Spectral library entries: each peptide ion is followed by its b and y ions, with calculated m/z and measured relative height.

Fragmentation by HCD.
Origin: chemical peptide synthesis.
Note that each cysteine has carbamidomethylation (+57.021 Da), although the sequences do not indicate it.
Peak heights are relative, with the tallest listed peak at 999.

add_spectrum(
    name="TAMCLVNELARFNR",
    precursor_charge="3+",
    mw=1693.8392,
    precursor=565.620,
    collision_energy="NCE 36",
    mzs=[173.092, 175.119, 304.133, 388.730, 436.230, 453.251, 510.273, 559.807, 616.349, 696.364, 761.885, 797.403, 1019.538],
    intensities=[300, 110, 10, 70, 40, 20, 160, 420, 579, 999, 679, 100, 10],
    ann=["b2", "y1", "b3", "y6^2+", "y3", "y7^2+", "y8^2+", "y9^2+", "y10^2+", "y11^2+", "y12^2+", "y13^2+", "y8"]
)

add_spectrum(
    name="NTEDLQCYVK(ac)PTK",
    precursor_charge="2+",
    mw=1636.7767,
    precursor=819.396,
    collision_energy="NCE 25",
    mzs=[147.113, 216.098, 248.160, 345.140, 345.213, 460.167, 515.319, 533.273, 573.251, 589.816, 614.387, 701.310, 711.850, 762.374, 777.451, 861.341, 937.481, 1024.404, 1065.540, 1123.472, 1178.624, 1293.651, 1422.693, 1491.678],
    intensities=[60, 260, 30, 50, 999, 220, 430, 20, 120, 20, 120, 80, 50, 40, 170, 50, 430, 40, 370, 70, 130, 340, 180, 10],
    ann=["y1", "b2", "y2", "b3", "y3", "b4", "y4", "y8^2+", "b5", "y9^2+", "y5", "b6", "y11^2+", "y12^2+", "y6", "b7", "y7", "b8", "y8", "b9", "y9", "y10", "y11", "b12"]
)

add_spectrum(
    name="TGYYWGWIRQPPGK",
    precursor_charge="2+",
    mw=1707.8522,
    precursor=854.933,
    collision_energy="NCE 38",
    mzs=[147.113, 159.076, 204.134, 301.187, 322.140, 398.240, 485.203, 491.285, 519.796, 612.835, 682.399, 694.367, 728.304, 795.484, 981.563, 1038.584, 1183.568, 1224.664, 1311.627, 1387.727],
    intensities=[110, 90, 80, 400, 709, 759, 60, 30, 30, 70, 290, 30, 80, 270, 220, 999, 160, 609, 90, 200],
    ann=["y1", "b2", "y2", "y3", "b3", "y4", "b4", "y8^2+", "y9^2+", "y10^2+", "y6", "y11^2+", "b6", "y7", "y8", "y9", "b9", "y10", "b10", "y11"]
)

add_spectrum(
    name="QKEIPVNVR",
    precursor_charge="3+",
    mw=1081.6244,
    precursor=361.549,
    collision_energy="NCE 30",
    mzs=[175.119, 257.161, 274.187, 292.679, 298.674, 386.203, 388.230, 487.299, 499.287, 584.352],
    intensities=[290, 80, 120, 140, 20, 150, 999, 440, 90, 350],
    ann=["y1", "b2", "y2", "y5^2+", "b5^2+", "b3", "y3", "y4", "b4", "y5"]
)

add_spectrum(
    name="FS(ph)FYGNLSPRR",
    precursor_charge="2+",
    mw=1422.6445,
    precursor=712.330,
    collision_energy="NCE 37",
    mzs=[175.119, 314.698, 371.720, 400.230, 428.273, 481.762, 515.305, 555.296, 628.389, 742.432, 799.453, 962.517],
    intensities=[999, 60, 60, 200, 200, 250, 210, 250, 110, 100, 390, 270],
    ann=["y1", "y5^2+", "y6^2+", "y7^2+", "y3", "y8^2+", "y4", "y9^2+", "y5", "y6", "y7", "y8"]
)

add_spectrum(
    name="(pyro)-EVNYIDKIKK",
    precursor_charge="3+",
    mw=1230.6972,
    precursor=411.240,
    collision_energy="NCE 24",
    mzs=[147.113, 211.108, 258.697, 275.208, 316.211, 325.151, 372.753, 388.292, 454.284, 488.214, 511.306, 516.387, 560.840, 631.414, 744.498],
    intensities=[80, 180, 70, 40, 160, 270, 490, 30, 629, 60, 999, 40, 20, 120, 90],
    ann=["y1", "b2", "y4^2+", "y2", "y5^2+", "b3", "y6^2+", "y3", "y7^2+", "b4", "y8^2+", "y4", "y9^2+", "y5", "y6"]
)